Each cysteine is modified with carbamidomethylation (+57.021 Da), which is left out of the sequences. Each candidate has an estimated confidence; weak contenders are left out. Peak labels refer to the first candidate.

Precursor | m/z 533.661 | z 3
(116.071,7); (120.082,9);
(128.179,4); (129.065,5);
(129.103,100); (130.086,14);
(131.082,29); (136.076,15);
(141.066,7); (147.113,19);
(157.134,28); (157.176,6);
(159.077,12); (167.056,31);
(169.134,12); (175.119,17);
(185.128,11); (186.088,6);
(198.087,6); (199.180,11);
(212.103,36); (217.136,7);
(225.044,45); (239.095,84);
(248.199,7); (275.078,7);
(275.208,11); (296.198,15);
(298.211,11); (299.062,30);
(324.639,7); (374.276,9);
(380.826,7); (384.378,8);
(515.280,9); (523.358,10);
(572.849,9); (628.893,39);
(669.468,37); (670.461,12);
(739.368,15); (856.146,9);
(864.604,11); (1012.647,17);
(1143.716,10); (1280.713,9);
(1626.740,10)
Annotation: 147.113 -> y1 +K, 275.208 -> y2 +K, 374.276 -> y3 +V, 669.468 -> y6 +PVV, 1012.647 -> y9 +SQK, 628.893 -> y11²⁺ +LM, 159.077 -> b2 +AS, 129.103 -> y1-H2O, 130.086 -> y1-NH3, 141.066 -> b2-H2O, 212.103 -> b3-H2O, 131.082 -> a2, 296.198 -> PVV internal, 298.211 -> AIL internal, 523.358 -> PVVVK internal
Leading candidate: ASAILMSQKPVVVKK, probability 0.99
Modifications: none
Theoretical neutral mass: 1597.9589 Da
Cleavages seen: 7 of 14
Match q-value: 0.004
Precursor neutral mass: 1597.961 Da
Stretches of unproven order: A1-S2, A3-I4, L5-M6, S7-K9, P10-V12

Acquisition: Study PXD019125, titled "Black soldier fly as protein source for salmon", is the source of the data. The sample under study is from Salmo salar. The study tested how diets with graded levels of black soldier fly larvae meal or paste, replacing part of the protein of a fishmeal and plant protein control diet, affect gut health, immune response and the skin mucus proteome of pre-smolt Atlantic salmon. Seven diets (two controls, three larvae meal levels, two larvae paste levels) were fed to triplicate tanks for seven weeks, and skin mucus from three fish per diet was analysed by label-free proteomics. Peptides were generated by digestion with trypsin. Acquired on Q Exactive with HCD.